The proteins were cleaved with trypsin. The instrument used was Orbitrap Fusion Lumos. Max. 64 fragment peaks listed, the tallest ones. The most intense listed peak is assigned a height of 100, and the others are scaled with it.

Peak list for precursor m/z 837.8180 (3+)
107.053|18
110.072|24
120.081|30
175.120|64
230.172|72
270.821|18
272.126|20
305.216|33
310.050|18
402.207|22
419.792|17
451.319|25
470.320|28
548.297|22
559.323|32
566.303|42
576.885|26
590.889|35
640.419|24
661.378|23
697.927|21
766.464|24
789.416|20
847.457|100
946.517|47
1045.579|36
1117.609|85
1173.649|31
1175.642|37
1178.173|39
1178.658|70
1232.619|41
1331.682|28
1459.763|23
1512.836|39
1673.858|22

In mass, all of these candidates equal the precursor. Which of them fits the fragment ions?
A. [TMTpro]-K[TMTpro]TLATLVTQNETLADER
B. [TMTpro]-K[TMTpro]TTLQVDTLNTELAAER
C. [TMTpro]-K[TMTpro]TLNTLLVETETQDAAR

Answer: B

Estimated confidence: high
Fragment matches: 175.12: y1, 559.32: y5, 789.42: y7, 1117.61: y10, 1232.62: y11, 1331.68: y12, 1459.76: y13, 1673.86: y15, 419.79: b2(2+), 470.32: b3(2+), 590.89: b5(2+), 640.42: b6(2+), 697.93: b7(2+), 272.13: internal-AAE, 305.22: tag ion